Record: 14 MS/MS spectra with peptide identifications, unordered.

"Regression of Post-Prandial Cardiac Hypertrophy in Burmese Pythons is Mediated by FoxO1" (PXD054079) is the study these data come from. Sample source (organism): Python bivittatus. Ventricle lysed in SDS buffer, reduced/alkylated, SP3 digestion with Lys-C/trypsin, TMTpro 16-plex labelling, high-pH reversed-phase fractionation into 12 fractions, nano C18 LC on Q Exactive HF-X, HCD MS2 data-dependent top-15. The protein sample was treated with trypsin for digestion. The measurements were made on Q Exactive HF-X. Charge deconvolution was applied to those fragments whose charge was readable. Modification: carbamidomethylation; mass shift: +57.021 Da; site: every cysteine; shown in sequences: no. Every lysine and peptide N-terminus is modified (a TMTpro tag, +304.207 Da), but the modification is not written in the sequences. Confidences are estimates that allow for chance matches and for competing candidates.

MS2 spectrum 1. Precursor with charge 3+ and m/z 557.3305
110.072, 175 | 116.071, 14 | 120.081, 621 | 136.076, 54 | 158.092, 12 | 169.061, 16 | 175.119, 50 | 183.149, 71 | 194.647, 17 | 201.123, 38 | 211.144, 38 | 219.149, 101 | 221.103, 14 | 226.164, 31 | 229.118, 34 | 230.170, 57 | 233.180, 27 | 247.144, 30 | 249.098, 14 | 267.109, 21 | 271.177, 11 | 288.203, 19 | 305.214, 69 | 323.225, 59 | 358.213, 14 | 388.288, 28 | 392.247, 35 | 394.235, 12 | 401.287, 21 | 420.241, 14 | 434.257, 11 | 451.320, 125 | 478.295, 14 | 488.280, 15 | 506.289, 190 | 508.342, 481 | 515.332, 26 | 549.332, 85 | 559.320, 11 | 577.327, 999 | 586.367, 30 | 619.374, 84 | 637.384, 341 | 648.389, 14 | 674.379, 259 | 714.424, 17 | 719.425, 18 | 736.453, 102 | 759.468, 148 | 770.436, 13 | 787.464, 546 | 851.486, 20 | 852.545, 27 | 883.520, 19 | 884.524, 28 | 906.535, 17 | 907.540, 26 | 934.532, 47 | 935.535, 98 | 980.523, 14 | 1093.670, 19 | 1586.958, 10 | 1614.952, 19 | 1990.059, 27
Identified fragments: 451.32 y1, 226.16 y1 2+, 508.34 y2, 637.38 y3, 736.45 y4, 883.52 y5, 392.25 b1, 506.29 b2, 577.33 b3, 674.38 b4, 787.46 b5, 934.53 b6, 619.37 y3-H2O, 719.43 y4-NH3, 488.28 b2-H2O, 559.32 b3-H2O, 770.44 b5-NH3, 478.30 a2, 549.33 a3, 759.47 a5, 906.54 a6, 183.15 PI-CO internal, 201.12 VE-CO internal, 211.14 PI internal, 219.15 FV-CO internal, 229.12 VE internal, 247.14 FV internal, 358.21 PIF internal, 120.08 imm(F), 305.21 cleaved tag
Candidates, best first:
* SNAPIFVEGK (confidence 99%)
Error: +0.0 ppm
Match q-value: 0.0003

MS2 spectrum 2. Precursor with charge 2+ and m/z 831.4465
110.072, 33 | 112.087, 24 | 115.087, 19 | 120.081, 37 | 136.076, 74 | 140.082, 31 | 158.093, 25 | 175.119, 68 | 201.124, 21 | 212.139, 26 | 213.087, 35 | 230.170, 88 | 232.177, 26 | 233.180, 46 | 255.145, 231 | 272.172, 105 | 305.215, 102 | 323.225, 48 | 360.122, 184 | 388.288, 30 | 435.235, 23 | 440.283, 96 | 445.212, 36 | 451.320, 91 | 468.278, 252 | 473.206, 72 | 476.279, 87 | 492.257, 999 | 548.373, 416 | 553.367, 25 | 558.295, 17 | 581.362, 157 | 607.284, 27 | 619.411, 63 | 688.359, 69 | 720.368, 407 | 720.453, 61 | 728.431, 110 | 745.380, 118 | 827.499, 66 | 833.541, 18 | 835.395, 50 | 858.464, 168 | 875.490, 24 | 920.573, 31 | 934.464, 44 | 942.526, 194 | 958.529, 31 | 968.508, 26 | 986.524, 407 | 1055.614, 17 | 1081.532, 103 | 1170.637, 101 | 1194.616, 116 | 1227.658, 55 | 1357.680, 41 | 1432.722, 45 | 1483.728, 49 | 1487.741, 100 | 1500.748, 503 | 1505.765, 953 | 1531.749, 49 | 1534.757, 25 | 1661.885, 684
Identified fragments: 175.12 y1, 272.17 y2, 435.24 y3, 492.26 y4, 607.28 y5, 720.37 y6, 835.40 y7, 934.46 y8, 1081.53 y9, 1194.62 y10, 468.28 b1, 581.36 b2, 728.43 b3, 827.50 b4, 942.53 b5, 1055.61 b6, 1170.64 b7, 1227.66 b8, 158.09 y1-NH3, 255.15 y2-NH3, 440.28 a1, 553.37 a2, 1661.89 prec, 112.09 imm(R-NH3), 120.08 imm(F), 136.08 imm(Y), 305.22 cleaved tag
Candidates, best first:
* YIFVDIDGYPR (confidence 99%)
Error: -0.1 ppm
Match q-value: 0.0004

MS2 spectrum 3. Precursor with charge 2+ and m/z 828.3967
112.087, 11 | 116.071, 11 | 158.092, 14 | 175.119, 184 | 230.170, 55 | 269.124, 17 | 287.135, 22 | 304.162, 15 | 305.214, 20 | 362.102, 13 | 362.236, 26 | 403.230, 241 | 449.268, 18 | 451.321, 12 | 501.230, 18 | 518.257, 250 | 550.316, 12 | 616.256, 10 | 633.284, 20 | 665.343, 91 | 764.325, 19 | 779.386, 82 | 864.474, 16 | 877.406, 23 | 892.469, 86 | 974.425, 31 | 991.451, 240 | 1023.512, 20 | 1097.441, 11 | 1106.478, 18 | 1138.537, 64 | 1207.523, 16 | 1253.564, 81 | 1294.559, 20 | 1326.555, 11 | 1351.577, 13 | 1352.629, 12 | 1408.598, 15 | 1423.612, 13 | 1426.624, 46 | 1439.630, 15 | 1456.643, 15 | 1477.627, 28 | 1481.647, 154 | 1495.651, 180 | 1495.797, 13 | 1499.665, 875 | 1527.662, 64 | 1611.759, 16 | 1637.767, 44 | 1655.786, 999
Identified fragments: 175.12 y1, 304.16 y2, 403.23 y3, 518.26 y4, 633.28 y5, 764.33 y6, 877.41 y7, 991.45 y8, 1106.48 y9, 1207.52 y10, 1294.56 y11, 362.24 b1, 449.27 b2, 550.32 b3, 665.34 b4, 779.39 b5, 892.47 b6, 1023.51 b7, 1138.54 b8, 1253.56 b9, 1352.63 b10, 158.09 y1-NH3, 287.14 y2-NH3, 501.23 y4-NH3, 616.26 y5-NH3, 974.43 y8-NH3, 864.47 a6, 1655.79 prec, 362.10 MDD internal, 112.09 imm(R-NH3), 305.21 cleaved tag
Candidates, best first:
* GSTDNLMDDVER (confidence 99%)
Error: -0.3 ppm
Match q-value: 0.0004

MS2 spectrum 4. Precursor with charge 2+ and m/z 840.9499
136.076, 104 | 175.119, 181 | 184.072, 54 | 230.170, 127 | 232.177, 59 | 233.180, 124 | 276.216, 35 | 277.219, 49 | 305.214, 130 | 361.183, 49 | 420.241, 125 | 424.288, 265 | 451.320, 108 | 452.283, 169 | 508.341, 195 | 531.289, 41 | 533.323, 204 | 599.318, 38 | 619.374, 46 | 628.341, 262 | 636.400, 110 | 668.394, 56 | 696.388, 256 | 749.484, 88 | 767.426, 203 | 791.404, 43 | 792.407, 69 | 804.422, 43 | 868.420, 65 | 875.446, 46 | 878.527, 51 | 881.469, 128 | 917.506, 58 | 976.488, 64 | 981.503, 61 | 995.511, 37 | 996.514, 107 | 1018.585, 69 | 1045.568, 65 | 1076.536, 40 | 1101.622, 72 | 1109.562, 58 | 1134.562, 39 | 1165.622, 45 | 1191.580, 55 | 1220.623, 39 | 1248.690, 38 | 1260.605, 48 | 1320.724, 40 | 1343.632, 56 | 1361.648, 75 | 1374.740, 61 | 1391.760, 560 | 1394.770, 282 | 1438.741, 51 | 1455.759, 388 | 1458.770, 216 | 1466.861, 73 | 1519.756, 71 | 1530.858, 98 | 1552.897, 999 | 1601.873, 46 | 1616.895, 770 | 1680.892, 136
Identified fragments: 451.32 y1, 508.34 y2, 636.40 y3, 749.48 y4, 878.53 y5, 452.28 b1, 599.32 b2, 619.37 y3-NH3, 1018.59 y7-CH4SO, 1165.62 y8-CH4SO, 868.42 b5-CH4SO, 981.50 b6-CH4SO, 1109.56 b7-CH4SO, 424.29 a1, 628.34 a3, 1680.89 prec, 305.21 cleaved tag
Candidates, best first:
* FM(ox)GM(ox)ELQGK (confidence 99%)
Error: -1.2 ppm
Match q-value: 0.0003

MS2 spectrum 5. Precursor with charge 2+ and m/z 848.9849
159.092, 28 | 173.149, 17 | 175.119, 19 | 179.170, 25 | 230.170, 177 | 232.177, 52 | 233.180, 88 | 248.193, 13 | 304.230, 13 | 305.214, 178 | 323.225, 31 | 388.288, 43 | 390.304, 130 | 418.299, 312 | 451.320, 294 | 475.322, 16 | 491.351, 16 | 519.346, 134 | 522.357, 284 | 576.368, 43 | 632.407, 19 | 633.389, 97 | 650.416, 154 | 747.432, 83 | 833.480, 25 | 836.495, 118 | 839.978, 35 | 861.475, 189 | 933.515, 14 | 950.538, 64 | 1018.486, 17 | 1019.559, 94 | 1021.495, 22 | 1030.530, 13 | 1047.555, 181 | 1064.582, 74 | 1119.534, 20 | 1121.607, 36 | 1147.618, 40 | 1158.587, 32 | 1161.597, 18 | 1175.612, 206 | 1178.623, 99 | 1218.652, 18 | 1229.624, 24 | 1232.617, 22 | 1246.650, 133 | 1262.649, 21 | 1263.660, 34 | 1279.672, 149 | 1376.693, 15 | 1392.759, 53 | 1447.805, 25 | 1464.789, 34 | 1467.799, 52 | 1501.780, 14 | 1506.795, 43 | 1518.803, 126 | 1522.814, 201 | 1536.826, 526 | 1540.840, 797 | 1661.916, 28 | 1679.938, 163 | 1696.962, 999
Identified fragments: 451.32 y1, 522.36 y2, 650.42 y3, 836.50 y4, 950.54 y5, 1064.58 y6, 1121.61 y7, 1178.62 y8, 1279.67 y9, 418.30 b1, 519.35 b2, 576.37 b3, 633.39 b4, 747.43 b5, 861.48 b6, 1047.56 b7, 1175.61 b8, 1246.65 b9, 632.41 y3-H2O, 933.52 y5-NH3, 1161.60 y8-NH3, 1262.65 y9-NH3, 1030.53 b7-NH3, 1158.59 b8-NH3, 1229.62 b9-NH3, 390.30 a1, 491.35 a2, 833.48 a6, 1019.56 a7, 1147.62 a8, 1218.65 a9, 839.98 prec-H2O 2+, 1696.96 prec, 159.09 imm(W), 305.21 cleaved tag
Candidates, best first:
* LTGGNNWQAK (confidence 99%)
Error: -0.1 ppm
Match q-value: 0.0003

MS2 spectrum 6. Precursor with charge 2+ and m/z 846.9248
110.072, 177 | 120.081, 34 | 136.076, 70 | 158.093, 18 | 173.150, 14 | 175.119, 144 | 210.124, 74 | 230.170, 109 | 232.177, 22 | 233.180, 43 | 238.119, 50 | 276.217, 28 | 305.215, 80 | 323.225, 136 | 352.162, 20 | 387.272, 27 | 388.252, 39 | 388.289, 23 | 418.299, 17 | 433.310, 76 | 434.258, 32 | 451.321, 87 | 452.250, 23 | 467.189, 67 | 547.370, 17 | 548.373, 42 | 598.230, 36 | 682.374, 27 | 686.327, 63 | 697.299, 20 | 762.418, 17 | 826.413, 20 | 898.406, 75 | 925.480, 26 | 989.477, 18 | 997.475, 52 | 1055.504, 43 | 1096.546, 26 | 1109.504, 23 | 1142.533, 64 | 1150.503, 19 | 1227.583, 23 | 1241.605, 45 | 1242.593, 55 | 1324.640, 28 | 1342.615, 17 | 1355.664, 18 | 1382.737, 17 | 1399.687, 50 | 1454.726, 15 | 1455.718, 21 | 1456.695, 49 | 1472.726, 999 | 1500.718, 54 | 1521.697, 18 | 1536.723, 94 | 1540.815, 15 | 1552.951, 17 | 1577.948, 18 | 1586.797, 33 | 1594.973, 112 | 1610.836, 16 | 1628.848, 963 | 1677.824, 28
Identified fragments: 175.12 y1, 387.27 y3, 1055.50 y9, 1142.53 y10, 1241.61 y11, 452.25 b1, 826.41 b5, 989.48 b6, 158.09 y1-NH3, 762.42 b5-CH4SO, 925.48 b6-CH4SO, 1355.66 b10-CH4SO, 1500.72 b11-H2O, 136.08 imm(Y), 305.22 cleaved tag
Candidates, best first:
* M(ox)VSGMYMGELVR (confidence 90%)
Error: -1.1 ppm
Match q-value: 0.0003

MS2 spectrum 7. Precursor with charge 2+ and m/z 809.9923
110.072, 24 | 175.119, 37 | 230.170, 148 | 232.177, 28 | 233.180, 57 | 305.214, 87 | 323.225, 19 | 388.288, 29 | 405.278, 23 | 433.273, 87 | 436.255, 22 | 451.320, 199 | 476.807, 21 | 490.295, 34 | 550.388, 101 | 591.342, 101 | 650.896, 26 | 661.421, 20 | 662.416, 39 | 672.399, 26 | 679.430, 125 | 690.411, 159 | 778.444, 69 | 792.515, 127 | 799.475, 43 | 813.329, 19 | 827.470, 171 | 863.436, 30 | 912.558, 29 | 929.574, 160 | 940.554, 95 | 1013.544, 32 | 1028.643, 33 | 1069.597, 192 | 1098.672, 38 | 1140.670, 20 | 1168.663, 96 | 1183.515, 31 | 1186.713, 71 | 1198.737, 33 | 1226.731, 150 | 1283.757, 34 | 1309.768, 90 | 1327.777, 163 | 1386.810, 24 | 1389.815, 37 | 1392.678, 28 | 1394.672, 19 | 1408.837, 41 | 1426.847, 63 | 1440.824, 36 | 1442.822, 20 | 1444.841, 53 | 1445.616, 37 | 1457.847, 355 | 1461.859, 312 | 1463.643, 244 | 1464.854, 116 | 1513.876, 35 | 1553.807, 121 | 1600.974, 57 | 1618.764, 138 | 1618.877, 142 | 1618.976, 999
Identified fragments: 451.32 y1, 550.39 y2, 679.43 y3, 792.52 y4, 929.57 y5, 1028.64 y6, 1186.71 y8, 433.27 b1, 490.30 b2, 591.34 b3, 690.41 b4, 827.47 b5, 940.55 b6, 1069.60 b7, 1168.66 b8, 661.42 y3-H2O, 672.40 b4-H2O, 405.28 a1, 662.42 a4, 799.48 a5, 912.56 a6, 1140.67 a8, 1618.98 prec, 110.07 imm(H), 305.21 cleaved tag
Candidates, best first:
* QGTVHLEVK (confidence 99%)
Error: +0.1 ppm
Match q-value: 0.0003

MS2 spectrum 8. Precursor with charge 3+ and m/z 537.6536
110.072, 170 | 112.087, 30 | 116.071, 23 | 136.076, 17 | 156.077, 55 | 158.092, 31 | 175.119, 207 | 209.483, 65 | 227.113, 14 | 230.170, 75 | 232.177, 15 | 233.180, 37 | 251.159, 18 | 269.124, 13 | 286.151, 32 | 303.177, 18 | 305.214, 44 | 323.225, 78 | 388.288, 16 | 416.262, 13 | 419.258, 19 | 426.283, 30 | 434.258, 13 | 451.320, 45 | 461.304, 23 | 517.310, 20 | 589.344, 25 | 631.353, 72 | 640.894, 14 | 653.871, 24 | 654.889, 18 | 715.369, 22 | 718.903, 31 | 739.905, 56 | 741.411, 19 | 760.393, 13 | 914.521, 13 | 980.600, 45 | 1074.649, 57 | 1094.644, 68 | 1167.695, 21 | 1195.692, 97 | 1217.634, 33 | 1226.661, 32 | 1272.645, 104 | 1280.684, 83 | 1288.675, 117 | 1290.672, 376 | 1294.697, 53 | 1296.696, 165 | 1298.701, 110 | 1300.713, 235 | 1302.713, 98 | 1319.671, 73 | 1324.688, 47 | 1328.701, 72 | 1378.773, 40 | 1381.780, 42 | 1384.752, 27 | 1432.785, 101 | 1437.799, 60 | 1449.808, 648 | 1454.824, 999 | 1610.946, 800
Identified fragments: 175.12 y1, 303.18 y2, 416.26 y3, 517.31 y4, 631.35 y5, 760.39 y6, 419.26 b1, 426.28 b2 2+, 980.60 b3, 1094.64 b4, 1195.69 b5, 654.89 b6 2+, 158.09 y1-NH3, 286.15 y2-NH3, 589.34 b5-H2O 2+, 1167.70 a5, 1610.95 prec, 112.09 imm(R-NH3), 305.21 cleaved tag
Candidates, best first:
* NKENTIQR (confidence 90%)
Error: -0.5 ppm
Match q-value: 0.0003

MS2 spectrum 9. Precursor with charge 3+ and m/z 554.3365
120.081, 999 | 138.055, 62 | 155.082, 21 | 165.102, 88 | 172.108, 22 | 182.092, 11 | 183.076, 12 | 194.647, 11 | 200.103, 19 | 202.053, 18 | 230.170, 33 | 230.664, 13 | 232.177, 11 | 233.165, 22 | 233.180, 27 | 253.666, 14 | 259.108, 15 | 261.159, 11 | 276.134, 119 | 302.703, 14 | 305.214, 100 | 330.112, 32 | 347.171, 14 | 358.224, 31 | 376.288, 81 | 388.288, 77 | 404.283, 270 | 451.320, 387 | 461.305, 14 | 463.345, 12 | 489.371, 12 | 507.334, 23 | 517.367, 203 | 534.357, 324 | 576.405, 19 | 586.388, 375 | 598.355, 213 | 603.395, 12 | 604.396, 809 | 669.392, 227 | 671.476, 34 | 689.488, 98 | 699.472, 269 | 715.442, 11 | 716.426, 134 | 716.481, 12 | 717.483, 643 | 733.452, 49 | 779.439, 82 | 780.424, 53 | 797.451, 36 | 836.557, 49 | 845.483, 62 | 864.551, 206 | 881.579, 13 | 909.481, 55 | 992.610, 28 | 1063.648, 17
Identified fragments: 451.32 y1, 598.36 y2, 669.39 y3, 797.45 y4, 404.28 b1, 517.37 b2, 604.40 b3, 717.48 b4, 864.55 b5, 992.61 b6, 1063.65 b7, 534.36 y2-CH4SO, 733.45 y4-CH4SO, 779.44 y4-H2O, 780.42 y4-NH3, 586.39 b3-H2O, 699.47 b4-H2O, 376.29 a1, 489.37 a2, 576.41 a3, 689.49 a4, 836.56 a5, 172.11 QA-CO internal, 200.10 QA internal, 233.17 LF-CO internal, 261.16 LF internal, 276.13 FQ internal, 347.17 FQA internal, 120.08 imm(F), 305.21 cleaved tag
Candidates, best first:
* VISLFQAM(ox)K (confidence 99%)
Error: -0.1 ppm
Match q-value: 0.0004

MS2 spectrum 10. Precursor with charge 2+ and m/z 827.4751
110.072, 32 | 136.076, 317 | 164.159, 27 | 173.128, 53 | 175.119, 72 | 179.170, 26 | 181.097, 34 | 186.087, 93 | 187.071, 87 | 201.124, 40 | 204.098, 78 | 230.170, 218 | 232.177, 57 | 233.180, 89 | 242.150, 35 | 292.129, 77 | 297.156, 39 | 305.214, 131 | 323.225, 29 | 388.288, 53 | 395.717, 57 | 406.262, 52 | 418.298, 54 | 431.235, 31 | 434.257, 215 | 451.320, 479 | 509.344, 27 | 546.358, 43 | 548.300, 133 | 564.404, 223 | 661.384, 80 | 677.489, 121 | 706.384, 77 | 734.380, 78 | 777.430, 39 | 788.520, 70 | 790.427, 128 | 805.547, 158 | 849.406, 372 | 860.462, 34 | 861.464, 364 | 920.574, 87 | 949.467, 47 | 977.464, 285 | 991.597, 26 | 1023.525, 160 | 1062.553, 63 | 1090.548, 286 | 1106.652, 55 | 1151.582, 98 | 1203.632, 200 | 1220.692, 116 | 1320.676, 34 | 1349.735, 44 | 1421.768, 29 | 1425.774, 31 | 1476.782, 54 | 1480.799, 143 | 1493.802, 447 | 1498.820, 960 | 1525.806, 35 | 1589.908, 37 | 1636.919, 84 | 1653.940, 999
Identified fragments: 451.32 y1, 564.40 y2, 677.49 y3, 805.55 y4, 920.57 y5, 1106.65 y6, 1220.69 y7, 434.26 b1, 548.30 b2, 734.38 b3, 849.41 b4, 977.46 b5, 1090.55 b6, 1203.63 b7, 788.52 y4-NH3, 406.26 a1, 706.38 a3, 949.47 a5, 1062.55 a6, 1653.94 prec, 305.21 cleaved tag
Candidates, best first:
* ENWDQLIK (confidence 99%)
Error: -1.6 ppm
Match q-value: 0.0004

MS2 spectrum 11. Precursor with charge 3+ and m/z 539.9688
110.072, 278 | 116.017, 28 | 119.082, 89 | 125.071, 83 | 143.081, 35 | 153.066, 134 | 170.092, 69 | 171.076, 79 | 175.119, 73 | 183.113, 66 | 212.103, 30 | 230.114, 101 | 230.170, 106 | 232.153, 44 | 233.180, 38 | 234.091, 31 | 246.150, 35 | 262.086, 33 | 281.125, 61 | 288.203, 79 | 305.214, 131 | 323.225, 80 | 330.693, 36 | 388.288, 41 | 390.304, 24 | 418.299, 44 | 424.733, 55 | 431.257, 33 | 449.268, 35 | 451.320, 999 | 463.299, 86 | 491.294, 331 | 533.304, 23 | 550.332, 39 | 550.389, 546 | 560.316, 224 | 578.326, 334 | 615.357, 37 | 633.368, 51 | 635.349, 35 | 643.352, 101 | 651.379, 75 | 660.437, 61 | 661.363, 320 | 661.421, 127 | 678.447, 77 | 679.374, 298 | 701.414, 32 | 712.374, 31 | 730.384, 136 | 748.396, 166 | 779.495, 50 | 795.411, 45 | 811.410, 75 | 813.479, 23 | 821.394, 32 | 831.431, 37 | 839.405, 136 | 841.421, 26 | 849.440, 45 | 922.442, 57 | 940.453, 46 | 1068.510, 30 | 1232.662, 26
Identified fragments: 451.32 y1, 550.39 y2, 678.45 y3, 779.50 y4, 491.29 b1, 578.33 b2, 679.37 b3, 839.41 b4, 940.45 b5, 1068.51 b6, 660.44 y3-H2O, 661.42 y3-NH3, 560.32 b2-H2O, 661.36 b3-H2O, 821.39 b4-H2O, 922.44 b5-H2O, 463.30 a1, 550.33 a2, 651.38 a3, 811.41 a4, 212.10 TQ-H2O internal, 230.11 TQ internal, 234.09 TC-CO internal, 262.09 TC internal, 305.21 cleaved tag
Candidates, best first:
* WSTCTQVK (confidence 99%)
Error: +0.3 ppm
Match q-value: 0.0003

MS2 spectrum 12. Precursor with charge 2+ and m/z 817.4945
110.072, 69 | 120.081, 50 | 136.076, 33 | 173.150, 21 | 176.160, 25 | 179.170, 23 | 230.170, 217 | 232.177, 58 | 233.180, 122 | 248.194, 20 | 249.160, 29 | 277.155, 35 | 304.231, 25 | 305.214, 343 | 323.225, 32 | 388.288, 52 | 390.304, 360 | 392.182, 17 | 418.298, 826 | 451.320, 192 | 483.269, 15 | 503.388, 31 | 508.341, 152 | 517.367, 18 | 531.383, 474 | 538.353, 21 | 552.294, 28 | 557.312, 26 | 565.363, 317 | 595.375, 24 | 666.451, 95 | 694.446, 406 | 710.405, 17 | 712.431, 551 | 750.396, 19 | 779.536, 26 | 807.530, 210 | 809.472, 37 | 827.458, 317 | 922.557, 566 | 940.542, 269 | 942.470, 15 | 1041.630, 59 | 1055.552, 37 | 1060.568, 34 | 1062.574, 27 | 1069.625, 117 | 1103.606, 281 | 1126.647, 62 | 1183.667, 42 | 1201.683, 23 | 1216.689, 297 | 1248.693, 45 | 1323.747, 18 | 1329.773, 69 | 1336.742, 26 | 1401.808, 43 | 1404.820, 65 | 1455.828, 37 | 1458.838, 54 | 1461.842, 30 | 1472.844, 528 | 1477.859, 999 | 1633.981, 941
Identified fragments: 451.32 y1, 508.34 y2, 565.36 y3, 712.43 y4, 827.46 y5, 940.54 y6, 1103.61 y7, 1216.69 y8, 418.30 b1, 531.38 b2, 694.45 b3, 807.53 b4, 922.56 b5, 1069.63 b6, 1126.65 b7, 1183.67 b8, 390.30 a1, 503.39 a2, 666.45 a3, 779.54 a4, 1041.63 a6, 1633.98 prec, 249.16 LY-CO internal, 277.16 LY internal, 392.18 YLD internal, 120.08 imm(F), 136.08 imm(Y), 305.21 cleaved tag
Candidates, best first:
* ILYLDFGGK (confidence 99%)
Error: +0.5 ppm
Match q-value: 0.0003

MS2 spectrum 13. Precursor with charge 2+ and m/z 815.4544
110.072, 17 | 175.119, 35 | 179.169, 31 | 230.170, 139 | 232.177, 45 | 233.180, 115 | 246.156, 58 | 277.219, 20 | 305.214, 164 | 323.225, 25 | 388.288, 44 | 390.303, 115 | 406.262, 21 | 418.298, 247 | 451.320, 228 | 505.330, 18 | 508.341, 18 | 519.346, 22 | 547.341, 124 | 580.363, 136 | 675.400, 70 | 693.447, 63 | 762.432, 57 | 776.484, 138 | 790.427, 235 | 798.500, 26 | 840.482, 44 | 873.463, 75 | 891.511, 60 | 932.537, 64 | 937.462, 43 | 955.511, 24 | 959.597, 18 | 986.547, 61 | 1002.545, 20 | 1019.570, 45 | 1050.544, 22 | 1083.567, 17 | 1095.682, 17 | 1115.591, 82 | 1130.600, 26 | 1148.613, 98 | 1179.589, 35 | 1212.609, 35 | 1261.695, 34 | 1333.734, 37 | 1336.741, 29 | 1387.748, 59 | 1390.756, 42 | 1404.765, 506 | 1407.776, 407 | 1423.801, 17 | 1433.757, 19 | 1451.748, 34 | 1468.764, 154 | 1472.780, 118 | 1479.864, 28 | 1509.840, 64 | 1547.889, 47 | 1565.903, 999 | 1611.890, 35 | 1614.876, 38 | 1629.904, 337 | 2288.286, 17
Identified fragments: 451.32 y1, 580.36 y2, 693.45 y3, 840.48 y4, 955.51 y5, 1083.57 y6, 1212.61 y7, 418.30 b1, 547.34 b2, 675.40 b3, 790.43 b4, 937.46 b5, 1050.54 b6, 1179.59 b7, 776.48 y4-CH4SO, 891.51 y5-CH4SO, 1019.57 y6-CH4SO, 1148.61 y7-CH4SO, 873.46 b5-CH4SO, 986.55 b6-CH4SO, 1115.59 b7-CH4SO, 390.30 a1, 519.35 a2, 762.43 a4, 1629.90 prec, 305.21 cleaved tag
Candidates, best first:
* IEQDM(ox)IEK (confidence 99%)
Error: +0.1 ppm
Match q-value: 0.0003

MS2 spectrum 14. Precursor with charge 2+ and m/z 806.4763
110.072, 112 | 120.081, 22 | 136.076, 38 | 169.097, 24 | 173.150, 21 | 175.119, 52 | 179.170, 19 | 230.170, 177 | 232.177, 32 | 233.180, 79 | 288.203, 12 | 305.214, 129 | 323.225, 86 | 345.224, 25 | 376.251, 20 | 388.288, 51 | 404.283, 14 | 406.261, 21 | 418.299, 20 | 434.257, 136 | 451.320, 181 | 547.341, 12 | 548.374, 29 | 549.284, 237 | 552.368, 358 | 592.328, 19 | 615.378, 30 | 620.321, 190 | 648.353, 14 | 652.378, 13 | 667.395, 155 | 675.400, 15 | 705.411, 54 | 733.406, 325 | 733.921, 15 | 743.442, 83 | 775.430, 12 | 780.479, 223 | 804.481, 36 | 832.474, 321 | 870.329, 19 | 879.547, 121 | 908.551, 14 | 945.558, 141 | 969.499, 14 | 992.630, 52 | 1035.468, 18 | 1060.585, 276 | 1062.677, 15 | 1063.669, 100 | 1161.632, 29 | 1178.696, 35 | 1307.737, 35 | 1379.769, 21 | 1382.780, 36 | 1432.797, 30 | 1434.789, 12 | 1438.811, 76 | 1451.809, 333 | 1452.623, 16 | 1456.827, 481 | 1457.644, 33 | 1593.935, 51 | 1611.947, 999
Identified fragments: 451.32 y1, 552.37 y2, 667.40 y3, 780.48 y4, 879.55 y5, 992.63 y6, 1063.67 y7, 1178.70 y8, 434.26 b1, 549.28 b2, 620.32 b3, 733.41 b4, 832.47 b5, 945.56 b6, 1060.59 b7, 1161.63 b8, 406.26 a1, 592.33 a3, 705.41 a4, 804.48 a5, 1611.95 prec, 305.21 cleaved tag
Candidates, best first:
* EDALVLDTK (confidence 99%)
Error: +0.3 ppm
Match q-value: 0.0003